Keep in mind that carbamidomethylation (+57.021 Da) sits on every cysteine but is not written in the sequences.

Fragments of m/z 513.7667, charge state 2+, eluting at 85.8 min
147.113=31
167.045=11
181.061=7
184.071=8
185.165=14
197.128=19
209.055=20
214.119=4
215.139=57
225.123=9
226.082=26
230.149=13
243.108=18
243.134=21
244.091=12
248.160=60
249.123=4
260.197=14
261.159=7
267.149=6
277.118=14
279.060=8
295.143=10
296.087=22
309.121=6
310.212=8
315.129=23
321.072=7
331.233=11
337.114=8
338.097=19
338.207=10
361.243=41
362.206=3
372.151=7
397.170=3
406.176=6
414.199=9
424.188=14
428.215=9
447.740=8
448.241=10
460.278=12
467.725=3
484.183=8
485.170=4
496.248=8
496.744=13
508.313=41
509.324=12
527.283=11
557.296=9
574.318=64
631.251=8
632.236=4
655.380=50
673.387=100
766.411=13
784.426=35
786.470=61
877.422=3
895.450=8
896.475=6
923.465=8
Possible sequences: {"NQEFFLTK": "99%"}
Chemical formula: C48H71N11O14
Intensity explained: 34%
Cleavages seen: 6 of 7
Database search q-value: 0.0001
Peaks accounted for: 147.11 [y1 +K]; 248.16 [y2 +T]; 361.24 [y3 +L]; 508.31 [y4 +F]; 655.38 [y5 +F]; 784.43 [y6 +E]; 243.11 [b2 +NQ]; 372.15 [b3 +E]; 230.15 [y2-H2O]; 766.41 [y6-H2O]; 895.45 [y7-NH3]; 447.74 [y7-H2O++]; 226.08 [b2-NH3]; 362.21 [internal FLT]; 406.18 [internal EFF-H2O]; 424.19 [internal EFF]

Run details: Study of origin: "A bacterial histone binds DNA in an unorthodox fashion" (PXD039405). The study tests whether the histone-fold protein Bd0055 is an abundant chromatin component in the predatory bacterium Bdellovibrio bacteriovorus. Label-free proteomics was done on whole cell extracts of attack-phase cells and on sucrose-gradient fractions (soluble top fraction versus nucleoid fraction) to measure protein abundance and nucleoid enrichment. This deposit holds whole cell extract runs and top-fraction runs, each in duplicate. Sample conditions: organism: Bdellovibrio bacteriovorus; material: cells; extract: whole cell extract; method: Q Exactive, HCD, 120 min gradient. Digestion of the proteins employed trypsin. Fragmentation method: HCD.